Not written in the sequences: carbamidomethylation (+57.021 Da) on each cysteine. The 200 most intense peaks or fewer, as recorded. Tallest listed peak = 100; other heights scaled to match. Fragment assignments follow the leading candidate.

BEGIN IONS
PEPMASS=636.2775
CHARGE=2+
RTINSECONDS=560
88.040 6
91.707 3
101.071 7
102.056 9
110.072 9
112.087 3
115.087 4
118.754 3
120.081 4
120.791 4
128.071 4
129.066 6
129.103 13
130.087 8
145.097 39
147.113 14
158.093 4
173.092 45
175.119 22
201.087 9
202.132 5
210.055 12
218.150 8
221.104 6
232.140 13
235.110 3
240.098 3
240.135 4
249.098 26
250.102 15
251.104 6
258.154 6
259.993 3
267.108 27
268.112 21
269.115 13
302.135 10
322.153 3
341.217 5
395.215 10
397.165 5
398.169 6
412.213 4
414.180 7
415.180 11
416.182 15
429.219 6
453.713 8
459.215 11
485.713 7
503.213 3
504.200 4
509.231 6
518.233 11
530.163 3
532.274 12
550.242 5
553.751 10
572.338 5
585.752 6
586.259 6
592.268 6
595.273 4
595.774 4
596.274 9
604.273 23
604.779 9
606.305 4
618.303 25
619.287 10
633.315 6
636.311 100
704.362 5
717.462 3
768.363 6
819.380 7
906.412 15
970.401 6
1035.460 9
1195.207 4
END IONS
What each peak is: 175.119 y1, 322.153 y2, 459.215 y3, 596.274 y4, 768.363 y6, 485.713 y8++, 550.242 y9++, 585.752 y10++, 173.092 b2, 302.135 b3, 504.200 b5, 158.093 y1-NH3, 395.215 y3-CH4SO, 532.274 y4-CH4SO, 704.362 y6-CH4SO, 453.713 y8-CH4SO++, 1035.460 y9-CH4SO, 518.233 y9-CH4SO++, 553.751 y10-CH4SO++, 398.169 b8-H2O++, 145.097 a2, 604.273 parent-CH4SO++, 88.040 immonium D, 102.056 immonium E, 110.072 immonium H, 112.087 immonium R-NH3, 586.259 y10++ M+1, 604.779 parent-CH4SO++ M+1
Best match: TAESDATHHM[+15.9949]R
Confidence: 99%
Monoisotopic mass: 1270.5360 Da
Matched intensity: 37%
Backbone bonds with an ion: 8 of 10
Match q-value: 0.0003
Protein's organism: Caenorhabditis elegans
Order taken from the database: S4-D5, A6-T7

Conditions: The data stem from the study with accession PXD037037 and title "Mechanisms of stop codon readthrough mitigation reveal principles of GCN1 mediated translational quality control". Organisms in this study: Caenorhabditis elegans and Homo sapiens. Proteins were subjected to digestion with trypsin. Instrument and fragmentation method: Q Exactive HF, HCD.